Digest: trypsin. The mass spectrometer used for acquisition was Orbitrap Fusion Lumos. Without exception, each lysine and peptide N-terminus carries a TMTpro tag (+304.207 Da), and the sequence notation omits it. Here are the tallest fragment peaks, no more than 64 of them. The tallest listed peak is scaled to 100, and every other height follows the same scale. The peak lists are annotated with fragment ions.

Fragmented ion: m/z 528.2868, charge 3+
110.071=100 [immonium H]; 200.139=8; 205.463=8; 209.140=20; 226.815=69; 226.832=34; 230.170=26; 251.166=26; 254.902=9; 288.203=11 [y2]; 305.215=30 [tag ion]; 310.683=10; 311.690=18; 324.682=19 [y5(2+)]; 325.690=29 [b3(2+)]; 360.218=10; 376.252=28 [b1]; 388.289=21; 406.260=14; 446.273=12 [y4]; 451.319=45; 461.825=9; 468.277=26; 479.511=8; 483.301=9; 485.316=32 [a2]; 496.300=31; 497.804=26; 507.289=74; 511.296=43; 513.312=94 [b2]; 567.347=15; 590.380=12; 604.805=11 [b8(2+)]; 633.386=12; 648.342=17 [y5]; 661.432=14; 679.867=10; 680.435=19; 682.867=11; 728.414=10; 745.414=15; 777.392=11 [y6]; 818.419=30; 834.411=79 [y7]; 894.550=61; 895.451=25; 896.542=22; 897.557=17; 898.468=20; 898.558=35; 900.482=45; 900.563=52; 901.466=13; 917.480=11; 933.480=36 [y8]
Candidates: {"AHHVGEW[Oxidation]ASLR": "90%"}
Modifications: oxidation on W7; Formula: C64[13C]7H108N20[15N]2O19; Mass error: +3.1 ppm; Share of listed intensity explained: 34%; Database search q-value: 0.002; Order not fixed by the main ion series: L10-R11